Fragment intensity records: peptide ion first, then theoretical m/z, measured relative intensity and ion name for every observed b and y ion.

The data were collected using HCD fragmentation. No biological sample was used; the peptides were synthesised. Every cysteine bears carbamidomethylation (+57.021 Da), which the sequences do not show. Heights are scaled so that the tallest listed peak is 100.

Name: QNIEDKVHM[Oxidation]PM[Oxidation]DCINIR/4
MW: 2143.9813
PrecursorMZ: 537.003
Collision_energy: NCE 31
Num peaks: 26
175.1190 17 y1
201.6266 1 y3^2
243.1088 4 b2
258.1686 1 y4^2
288.2030 15 y2
338.1840 4 y5^2
356.1928 2 b3
402.2459 100 y3
414.2165 2 b7^2
469.2151 4 y7^2
490.8832 8 b12^3
515.3300 46 y4
517.7415 12 y8^2
554.2583 2 y13^3
556.2637 2 b9^2
634.9672 2 y15^3
659.7887 2 y10^2
675.3607 21 y5
678.3077 2 b11^2
735.8212 10 b12^2
773.3704 1 y12^2
790.3876 20 y6
830.8839 2 y13^2
895.4052 2 y14^2
937.4230 2 y7
1034.4757 5 y8

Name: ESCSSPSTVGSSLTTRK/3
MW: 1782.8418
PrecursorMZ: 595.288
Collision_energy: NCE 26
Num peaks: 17
217.0819 3 b2
377.1125 1 b3
404.2616 1 y3
425.2431 3 y8^2
474.7773 2 y9^2
505.3093 1 y4
525.3011 3 y10^2
568.8171 2 y11^2
617.3435 100 y12^2
660.8595 42 y13^2
704.3755 67 y14^2
784.3909 24 y15^2
792.4574 1 y7
819.3754 1 b16^2
827.9069 3 y16^2
849.4789 5 y8
948.5472 2 y9

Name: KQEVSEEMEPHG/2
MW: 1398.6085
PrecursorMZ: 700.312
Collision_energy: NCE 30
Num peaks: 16
213.0982 21 y2
257.1608 12 b2
310.1510 100 y3
386.2034 15 b3
439.1936 11 y4
570.2341 7 y5
636.2640 9 y11^2
662.7955 17 b11^2
699.2767 11 y6
701.3464 9 b6
830.3890 12 b7
915.3513 30 y8
1014.4197 16 y9
1090.4722 31 b9
1143.4623 22 y10
1271.5209 17 y11

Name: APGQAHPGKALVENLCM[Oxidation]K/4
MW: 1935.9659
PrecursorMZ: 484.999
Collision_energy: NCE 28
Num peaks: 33
147.1128 17 y1
169.0972 21 b2
226.1186 5 b3
281.6403 4 b6^2
284.1351 6 y4^2
294.1482 12 y2
341.1566 4 y5^2
354.1772 8 b4
376.5489 3 b12^3
419.5630 4 b13^3
422.7249 11 b9^2
454.1789 54 y3
457.5774 7 b14^3
458.2434 8 b10^2
459.2406 29 y12^3
514.7855 5 b11^2
528.6060 5 y14^3
562.2732 15 b6
567.2629 33 y4
571.2921 4 y15^3
590.2993 96 y16^3
611.3201 5 y10^2
622.6502 100 y17^3
628.8409 6 b13^2
639.8309 6 y11^2
681.3058 45 y5
685.8624 4 b14^2
688.3572 52 y12^2
756.8867 7 y13^2
810.3484 38 y6
884.9453 4 y16^2
909.4169 11 y7
1022.5009 4 y8

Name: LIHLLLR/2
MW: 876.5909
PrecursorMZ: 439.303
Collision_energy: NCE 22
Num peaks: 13
175.1190 2 y1
227.1754 5 b2
288.2030 2 y2
326.2187 100 y5^2
364.2343 11 b3
382.7607 10 y6^2
401.2871 7 y3
477.3184 3 b4
514.3712 15 y4
590.4025 2 b5
651.4301 26 y5
703.4865 1 b6
764.5141 1 y6

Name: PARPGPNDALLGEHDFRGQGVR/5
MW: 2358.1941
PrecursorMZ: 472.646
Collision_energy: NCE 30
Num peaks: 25
169.0972 7 b2
175.1190 10 y1
211.6292 3 b4^2
325.1983 7 b3
345.6877 6 b7^2
357.8529 30 y9^3
403.2012 39 b8^2
410.2328 47 y7^2
419.8743 14 y11^3
438.7198 39 b9^2
457.5690 18 y12^3
467.7463 28 y8^2
479.2725 14 b5
495.2618 27 b10^2
495.2637 27 y13^3
514.2549 6 b15^3
518.9427 5 y14^3
536.2758 39 y9^2
600.7971 11 y10^2
629.3078 100 y11^2
685.8499 64 y12^2
742.3918 17 y13^2
805.3951 4 b8
876.4323 9 b9
892.4454 8 y16^2

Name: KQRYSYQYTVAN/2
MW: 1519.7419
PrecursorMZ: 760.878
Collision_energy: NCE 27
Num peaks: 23
133.0608 12 y1
204.0979 23 y2
257.1608 1 b2
303.1663 7 y3
404.2140 5 y4
413.2619 3 b3
477.7432 8 b7^2
559.2749 21 b8^2
567.2773 4 y5
576.3253 3 b4
609.7988 73 b9^2
632.8015 1 y10^2
659.3329 100 b10^2
663.3573 4 b5
694.8515 87 b11^2
826.4206 7 b6
954.4792 17 b7
1117.5425 14 b8
1218.5902 8 b9
1264.5957 2 y10
1317.6586 8 b10
1388.6957 2 b11
1392.6543 2 y11

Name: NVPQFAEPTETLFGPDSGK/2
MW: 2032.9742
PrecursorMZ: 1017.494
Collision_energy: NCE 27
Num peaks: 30
147.1128 1 y1
204.1343 2 y2
214.1186 5 b2
291.1663 4 y3
311.1714 2 b3
406.1932 1 y4
439.2299 1 b4
503.2460 5 y5
560.2675 18 y6
586.2984 3 b5
624.8090 1 y12^2
657.3355 4 b6
689.3303 1 y13^2
707.3359 9 y7
786.3781 7 b7
798.3831 1 y15^2
820.4199 3 y8
862.4123 1 y16^2
910.9387 100 y17^2
921.4677 4 y9
960.4729 2 y18^2
1050.5103 1 y10
1151.5579 1 y11
1248.6107 51 y12
1377.6532 12 y13
1448.6903 11 y14
1531.7427 1 b14
1595.7588 11 y15
1723.8174 1 y16
1820.8701 5 y17

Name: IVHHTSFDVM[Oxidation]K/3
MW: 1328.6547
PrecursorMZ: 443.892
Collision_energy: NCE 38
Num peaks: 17
147.1128 74 y1
213.1598 19 b2
294.1482 100 y2
350.2187 47 b3
393.2166 42 y3
469.2299 14 b8^2
487.2776 12 b4
490.7289 13 y8^2
508.2436 25 y4
559.2584 9 y9^2
592.2819 16 b10^2
655.3120 14 y5
675.3573 4 b6
742.3440 17 y6
843.3917 17 y7
937.4526 10 b8
980.4506 14 y8

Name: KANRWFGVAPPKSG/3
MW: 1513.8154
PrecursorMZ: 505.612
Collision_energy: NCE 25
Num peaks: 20
163.0713 37 y2
243.1396 12 y5^2
278.6581 6 y6^2
291.1663 3 y3
328.1923 3 y7^2
328.6850 3 b5^2
388.2191 9 y4
402.2192 10 b6^2
430.7299 4 b7^2
480.2641 29 b8^2
485.2718 42 y5
515.7827 100 b9^2
556.3090 21 y6
564.3091 35 b10^2
612.8354 26 b11^2
658.3489 12 y12^2
676.8829 26 b12^2
693.8675 40 y13^2
712.3988 7 y8
1030.5581 13 b9

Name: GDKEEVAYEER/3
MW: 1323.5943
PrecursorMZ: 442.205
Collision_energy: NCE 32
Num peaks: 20
173.0557 2 b2
175.1190 25 y1
280.1216 2 b5^2
298.6374 10 y4^2
301.1506 7 b3
304.1616 52 y2
329.6558 1 b6^2
334.1559 1 y5^2
430.1932 12 b4
433.2041 65 y3
559.2358 40 b5
576.7802 1 y9^2
596.2675 100 y4
658.3043 21 b6
667.3046 58 y5
729.3414 8 b7
766.3730 2 y6
892.4047 1 b8
895.4156 1 y7
1024.4581 1 y8